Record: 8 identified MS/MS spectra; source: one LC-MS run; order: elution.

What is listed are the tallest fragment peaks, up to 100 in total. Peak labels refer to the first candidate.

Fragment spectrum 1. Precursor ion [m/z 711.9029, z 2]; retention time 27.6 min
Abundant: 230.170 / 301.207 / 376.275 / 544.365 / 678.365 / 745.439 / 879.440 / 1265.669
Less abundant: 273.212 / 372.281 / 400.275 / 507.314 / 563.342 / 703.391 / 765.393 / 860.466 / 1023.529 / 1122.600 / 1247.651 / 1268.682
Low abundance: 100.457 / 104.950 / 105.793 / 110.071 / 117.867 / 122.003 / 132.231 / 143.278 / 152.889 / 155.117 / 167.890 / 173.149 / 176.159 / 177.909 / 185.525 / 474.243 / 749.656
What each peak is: y1 +K[TMT6plex] at 376.275; y3 +PA at 544.365; y5 +SN at 745.439; y6 +D at 860.466; y7 +Y at 1023.529; y8 +V at 1122.600; b1 +[TMT6plex]-A at 301.207; b2 +V at 400.275; b3 +Y at 563.342; b4 +D at 678.365; b5 +S at 765.393; b6 +N at 879.440; a1 at 273.212; a2 at 372.281; parent-NH3++ at 703.391; cleaved tag at 230.170
Putative peptide: [TMT6plex]-AVYDSNPAK[TMT6plex]
Probability correct: 99%
Also possible: nothing close
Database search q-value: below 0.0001 | Source protein: Glycolipid transfer protein (GLTP, A0ABI7Y583)

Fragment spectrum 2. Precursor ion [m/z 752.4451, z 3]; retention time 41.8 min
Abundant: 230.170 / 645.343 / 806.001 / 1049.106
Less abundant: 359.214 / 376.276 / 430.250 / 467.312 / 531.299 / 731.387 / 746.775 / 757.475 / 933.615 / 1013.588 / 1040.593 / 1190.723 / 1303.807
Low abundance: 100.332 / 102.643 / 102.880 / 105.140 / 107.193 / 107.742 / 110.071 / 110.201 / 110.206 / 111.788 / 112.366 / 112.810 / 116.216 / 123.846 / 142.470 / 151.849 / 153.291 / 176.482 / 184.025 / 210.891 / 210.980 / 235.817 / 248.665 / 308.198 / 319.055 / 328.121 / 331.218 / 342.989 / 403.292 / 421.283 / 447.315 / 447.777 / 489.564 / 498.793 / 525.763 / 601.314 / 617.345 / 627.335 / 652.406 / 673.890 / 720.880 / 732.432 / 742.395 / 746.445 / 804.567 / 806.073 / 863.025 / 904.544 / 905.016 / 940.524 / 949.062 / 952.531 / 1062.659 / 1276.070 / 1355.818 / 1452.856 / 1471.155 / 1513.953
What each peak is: y1 +K[TMT6plex] at 376.276; y2 +A at 447.315; y3 +K[TMT6plex] at 804.567; y4 +E at 933.615; y4++ at 467.312; y5 +E at 1062.659; y6 +Q at 1190.723; y7 +I at 1303.807; y7++ at 652.406; y9 +PI at 1513.953; y9++ at 757.475; y10++ +P at 806.001; y11++ +N at 863.025; y13++ +AT at 949.062; b1 +[TMT6plex]-E at 359.214; b2 +A at 430.250; b3 +T at 531.299; b4 +N at 645.343; b5 +P at 742.395; b7 +PI at 952.531; b12++ at 905.016; b13++ +A at 940.524; y12-H2O++ at 904.544; b4-H2O at 627.335; a1 at 331.218; a4 at 617.345; parent-H2O+++ at 746.445; parent-NH3+++ at 746.775; internal PPI at 308.198; internal PPII at 421.283; cleaved tag at 230.170
Putative peptide: [TMT6plex]-EATNPPIIQEEK[TMT6plex]AK[TMT6plex]
Probability correct: 99%
Also possible: nothing close
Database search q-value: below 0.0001 | Source protein: Protein disulfide-isomerase (PDIA3, A0ABI8ACP4)

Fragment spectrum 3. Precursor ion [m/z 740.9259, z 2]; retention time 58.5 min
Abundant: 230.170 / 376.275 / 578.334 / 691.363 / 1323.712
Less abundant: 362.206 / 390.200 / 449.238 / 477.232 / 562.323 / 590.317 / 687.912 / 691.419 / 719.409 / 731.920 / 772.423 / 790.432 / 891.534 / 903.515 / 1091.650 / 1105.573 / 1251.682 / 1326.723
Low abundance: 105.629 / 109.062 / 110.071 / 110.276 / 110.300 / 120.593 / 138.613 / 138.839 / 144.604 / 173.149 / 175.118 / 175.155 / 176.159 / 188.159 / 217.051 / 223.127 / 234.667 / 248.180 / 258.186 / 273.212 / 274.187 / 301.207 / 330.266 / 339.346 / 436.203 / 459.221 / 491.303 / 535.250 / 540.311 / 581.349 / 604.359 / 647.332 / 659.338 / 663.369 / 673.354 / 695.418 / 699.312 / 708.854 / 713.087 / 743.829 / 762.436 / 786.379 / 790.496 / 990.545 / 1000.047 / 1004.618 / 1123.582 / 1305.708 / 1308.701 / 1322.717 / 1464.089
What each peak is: y1 +K[TMT6plex] at 376.275; y2 +D at 491.303; y3 +S at 578.334; y4 +I at 691.419; y6 +TV at 891.534; y7 +I at 1004.618; y8 +S at 1091.650; b1 +[TMT6plex]-C[Carbamidomethyl] at 390.200; b2 +S at 477.232; b3 +I at 590.317; b4 +T at 691.363; b5 +V at 790.432; b6 +I at 903.515; b7 +S at 990.545; b8 +D at 1105.573; b2-H2O at 459.221; b4-H2O at 673.354; b5-H2O at 772.423; a1 at 362.206; a2 at 449.238; a3 at 562.323; a4 at 663.369; a5 at 762.436; parent-H2O++ at 731.920; cleaved tag at 230.170
Putative peptide: [TMT6plex]-C[Carbamidomethyl]SITVISDK[TMT6plex]
Probability correct: 99%
Also possible: nothing close
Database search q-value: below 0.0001 | Source protein: D-aspartate oxidase (DDO, A0ABI7VYI5)

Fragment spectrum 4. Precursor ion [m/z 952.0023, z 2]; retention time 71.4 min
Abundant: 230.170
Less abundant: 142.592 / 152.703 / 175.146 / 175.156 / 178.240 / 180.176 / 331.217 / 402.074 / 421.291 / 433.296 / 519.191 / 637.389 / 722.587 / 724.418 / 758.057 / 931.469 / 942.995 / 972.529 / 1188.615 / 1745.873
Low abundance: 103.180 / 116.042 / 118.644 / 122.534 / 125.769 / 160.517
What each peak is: y2 +GK[TMT6plex] at 433.296; y4 +GF at 637.389; y5 +S at 724.418; y7 +TF at 972.529; y9 +SE at 1188.615; b1 +[TMT6plex]-T at 331.217; b7 at 931.469; parent-H2O++ at 942.995; cleaved tag at 230.170
Putative peptide: [TMT6plex]-TANQASETFSGFGK[TMT6plex]
Probability correct: 90%
Also possible: nothing close
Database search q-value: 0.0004 | Source protein: Adipogenesis regulatory factor (ADIRF, A0ABI7WPW1)

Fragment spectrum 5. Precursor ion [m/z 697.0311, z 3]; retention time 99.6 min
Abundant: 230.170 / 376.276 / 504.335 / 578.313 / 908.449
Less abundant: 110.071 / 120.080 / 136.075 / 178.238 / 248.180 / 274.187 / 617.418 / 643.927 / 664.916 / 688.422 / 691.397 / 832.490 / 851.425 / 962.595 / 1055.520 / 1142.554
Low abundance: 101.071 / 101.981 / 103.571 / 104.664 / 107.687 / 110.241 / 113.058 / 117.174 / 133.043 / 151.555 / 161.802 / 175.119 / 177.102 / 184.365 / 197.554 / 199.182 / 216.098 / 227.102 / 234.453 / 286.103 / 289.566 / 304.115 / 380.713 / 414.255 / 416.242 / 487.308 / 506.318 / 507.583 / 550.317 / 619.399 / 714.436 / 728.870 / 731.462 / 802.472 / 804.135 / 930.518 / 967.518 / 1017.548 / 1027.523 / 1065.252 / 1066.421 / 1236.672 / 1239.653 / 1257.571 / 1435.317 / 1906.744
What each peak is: y1 +K[TMT6plex] at 376.276; y2 +Q at 504.335; y3 +L at 617.418; y4 +N at 731.462; b3 +[TMT6plex]-YGQ at 578.313; b4 +I at 691.397; b5 +C[Carbamidomethyl] at 851.425; b6 +G at 908.449; b7 +F at 1055.520; b8 +S at 1142.554; b9 +D at 1257.571; y2-NH3 at 487.308; y4-NH3 at 714.436; y7-NH3 at 1017.548; a3 at 550.317; a7 at 1027.523; internal TN at 216.098; internal SDT-H2O at 286.103; internal SDT at 304.115; Q immonium at 101.071; F immonium at 120.080; C(cam) immonium at 133.043; Y immonium at 136.075; cleaved tag at 230.170
Putative peptide: [TMT6plex]-YGQIC[Carbamidomethyl]GFSDTNLQK[TMT6plex]
Probability correct: 99%
Also possible: nothing close
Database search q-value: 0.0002 | Source protein: NLR family member X1 (NLRX1, A0ABI7XRU9)

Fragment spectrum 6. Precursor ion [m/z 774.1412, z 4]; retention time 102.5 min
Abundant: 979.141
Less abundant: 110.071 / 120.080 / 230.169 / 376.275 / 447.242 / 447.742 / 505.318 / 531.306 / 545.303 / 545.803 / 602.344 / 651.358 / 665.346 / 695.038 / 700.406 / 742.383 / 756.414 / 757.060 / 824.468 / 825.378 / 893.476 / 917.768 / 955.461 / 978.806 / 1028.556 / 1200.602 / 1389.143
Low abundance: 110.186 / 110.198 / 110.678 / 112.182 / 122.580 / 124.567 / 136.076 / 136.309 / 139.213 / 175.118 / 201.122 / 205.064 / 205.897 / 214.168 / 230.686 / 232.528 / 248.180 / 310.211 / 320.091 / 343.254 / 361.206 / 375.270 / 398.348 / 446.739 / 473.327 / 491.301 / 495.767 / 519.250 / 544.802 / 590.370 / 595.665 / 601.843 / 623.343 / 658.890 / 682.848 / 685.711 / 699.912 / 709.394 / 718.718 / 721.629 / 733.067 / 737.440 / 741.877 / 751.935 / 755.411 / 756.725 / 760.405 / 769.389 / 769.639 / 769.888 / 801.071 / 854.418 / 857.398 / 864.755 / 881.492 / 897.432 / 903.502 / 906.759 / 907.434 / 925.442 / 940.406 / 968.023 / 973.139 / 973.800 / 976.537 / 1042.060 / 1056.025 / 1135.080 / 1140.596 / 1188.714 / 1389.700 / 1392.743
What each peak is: y1 +K[TMT6plex] at 376.275; y2 +E at 505.318; y3 +C[Carbamidomethyl] at 665.346; y4 +C[Carbamidomethyl] at 825.378; y5 +D at 940.406; y19+++ at 917.768; b1 +[TMT6plex]-L at 343.254; b9++ at 623.343; b13++ at 976.537; b13+++ at 651.358; b14++ +M at 1042.060; b14+++ at 695.038; b15+++ +A at 718.718; b16++ +D at 1135.080; b16+++ at 757.060; b19+++ +C[Carbamidomethyl]C[Carbamidomethyl]E at 906.759; b12-NH3++ at 903.502; b13-NH3++ at 968.023; parent-H2O++++ at 769.639; parent-NH3++++ at 769.888; Y immonium at 136.076; cleaved tag at 230.169
Putative peptide: [TMT6plex]-LC[Carbamidomethyl]TVASLRDK[TMT6plex]YGEMADC[Carbamidomethyl]C[Carbamidomethyl]EK[TMT6plex]
Probability correct: 90%
Also possible: nothing close
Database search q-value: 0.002 | Source protein: Albumin (ALB, P49064)

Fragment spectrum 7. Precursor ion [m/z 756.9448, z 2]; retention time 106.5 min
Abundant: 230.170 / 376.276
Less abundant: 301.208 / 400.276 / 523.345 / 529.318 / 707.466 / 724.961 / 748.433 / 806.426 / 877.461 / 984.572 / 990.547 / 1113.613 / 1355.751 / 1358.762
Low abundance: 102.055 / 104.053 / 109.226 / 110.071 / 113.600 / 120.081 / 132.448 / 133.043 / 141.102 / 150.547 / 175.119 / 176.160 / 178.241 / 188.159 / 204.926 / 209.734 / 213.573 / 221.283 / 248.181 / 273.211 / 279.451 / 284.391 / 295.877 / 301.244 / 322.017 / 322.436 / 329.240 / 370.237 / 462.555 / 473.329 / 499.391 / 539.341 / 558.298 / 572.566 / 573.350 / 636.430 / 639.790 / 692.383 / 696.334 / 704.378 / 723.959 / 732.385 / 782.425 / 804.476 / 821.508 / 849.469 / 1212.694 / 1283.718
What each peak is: y1 +K[TMT6plex] at 376.276; y2 +F at 523.345; y3 +L at 636.430; y4 +A at 707.466; y5 +N at 821.508; y6 +Y at 984.572; y7 +E at 1113.613; y8 +V at 1212.694; b1 +[TMT6plex]-A at 301.208; b2 +V at 400.276; b3 +E at 529.318; b4 +Y at 692.383; b5 +N at 806.426; b6 +A at 877.461; b7 +L at 990.547; y5-NH3 at 804.476; a1 at 273.211; a6 at 849.469; parent-NH3++ at 748.433; E immonium at 102.055; F immonium at 120.081; cleaved tag at 230.170
Putative peptide: [TMT6plex]-AVEYNALFK[TMT6plex]
Probability correct: 99%
Also possible: nothing close
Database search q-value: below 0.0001 | Source protein: AP-1 complex subunit gamma (AP1G1, A0ABI7WC05)

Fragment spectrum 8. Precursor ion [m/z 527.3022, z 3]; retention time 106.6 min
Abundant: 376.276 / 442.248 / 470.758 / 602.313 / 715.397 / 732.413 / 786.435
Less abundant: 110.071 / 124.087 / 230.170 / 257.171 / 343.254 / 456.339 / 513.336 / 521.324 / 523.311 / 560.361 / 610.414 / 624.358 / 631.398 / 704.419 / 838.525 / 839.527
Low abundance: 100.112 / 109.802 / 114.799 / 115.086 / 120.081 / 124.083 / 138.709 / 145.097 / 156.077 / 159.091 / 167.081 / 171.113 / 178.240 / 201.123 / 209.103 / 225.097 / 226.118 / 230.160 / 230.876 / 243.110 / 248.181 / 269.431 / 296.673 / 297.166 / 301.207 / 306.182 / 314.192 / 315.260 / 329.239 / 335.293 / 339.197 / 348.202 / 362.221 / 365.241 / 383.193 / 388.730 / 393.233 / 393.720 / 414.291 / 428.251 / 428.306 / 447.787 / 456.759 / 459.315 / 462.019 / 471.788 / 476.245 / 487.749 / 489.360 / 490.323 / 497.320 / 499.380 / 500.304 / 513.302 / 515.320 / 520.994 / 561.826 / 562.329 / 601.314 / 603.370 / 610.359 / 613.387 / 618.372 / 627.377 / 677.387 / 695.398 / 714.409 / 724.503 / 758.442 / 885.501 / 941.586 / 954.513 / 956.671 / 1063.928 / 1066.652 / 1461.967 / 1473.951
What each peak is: y1 +K[TMT6plex] at 376.276; y2 +M[Oxidation] at 523.311; y3 +T at 624.358; y4 +A at 695.398; y4++ at 348.202; b1 +[TMT6plex]-A at 301.207; b3 +WD at 602.313; b4 +I at 715.397; b5 +A at 786.435; b6 +V at 885.501; y2-CH4SO at 459.315; y3-CH4SO at 560.361; y4-CH4SO at 631.398; y4-H2O at 677.387; y4-H2O++ at 339.197; y5-H2O++ at 388.730; a5 at 758.442; W immonium at 159.091; cleaved tag at 230.170
Putative peptide: [TMT6plex]-AWDIAVATM[Oxidation]K[TMT6plex]
Probability correct: 99%
Also possible: nothing close
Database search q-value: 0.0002 | Source protein: peptidylprolyl isomerase (FKBP4, A0ABI7Z705)

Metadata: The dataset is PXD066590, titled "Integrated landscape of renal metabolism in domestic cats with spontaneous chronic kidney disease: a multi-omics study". Sample origin: Felis catus. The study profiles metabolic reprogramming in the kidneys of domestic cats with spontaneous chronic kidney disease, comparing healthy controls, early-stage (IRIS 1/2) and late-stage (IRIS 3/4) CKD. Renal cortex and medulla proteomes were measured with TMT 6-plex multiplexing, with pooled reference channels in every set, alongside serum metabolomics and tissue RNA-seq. Proteolysis: trypsin. For these measurements the instrument was Orbitrap Fusion Lumos.